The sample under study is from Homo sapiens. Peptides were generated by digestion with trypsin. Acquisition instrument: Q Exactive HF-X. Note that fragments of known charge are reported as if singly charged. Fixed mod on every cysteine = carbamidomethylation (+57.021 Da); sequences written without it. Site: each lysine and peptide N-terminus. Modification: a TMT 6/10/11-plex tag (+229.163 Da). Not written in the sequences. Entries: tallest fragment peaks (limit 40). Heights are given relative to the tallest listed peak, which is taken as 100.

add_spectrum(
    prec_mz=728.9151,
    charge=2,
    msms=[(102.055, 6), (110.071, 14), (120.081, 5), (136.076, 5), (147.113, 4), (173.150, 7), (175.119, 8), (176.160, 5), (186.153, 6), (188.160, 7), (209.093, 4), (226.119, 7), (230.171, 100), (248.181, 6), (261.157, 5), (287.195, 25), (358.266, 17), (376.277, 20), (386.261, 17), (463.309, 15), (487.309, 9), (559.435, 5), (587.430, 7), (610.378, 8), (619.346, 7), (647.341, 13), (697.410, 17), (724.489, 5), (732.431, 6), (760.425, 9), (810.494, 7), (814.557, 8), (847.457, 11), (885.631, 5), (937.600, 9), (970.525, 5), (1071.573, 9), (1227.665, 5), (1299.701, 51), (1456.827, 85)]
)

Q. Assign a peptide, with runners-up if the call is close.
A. GVTCLSFSK
Chance of being right: 0.99

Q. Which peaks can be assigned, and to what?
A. cleaved tag 230.171; prec 1456.827; b1 287.195; y1 376.277; a2 358.266; y4 697.410; b2 386.261; y2 463.309; b4 647.341; b6 847.457; b3 487.309; b5 760.425; y7 1071.573; y3 610.378; y5 810.494; a4 619.346; a5 732.431; y6 970.525; imm(F) 120.081

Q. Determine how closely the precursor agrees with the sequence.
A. Against the calculated m/z of 728.9153, the error is -0.3 ppm.

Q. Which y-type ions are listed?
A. y1, y2, y3, y4, y5, y6 and y7.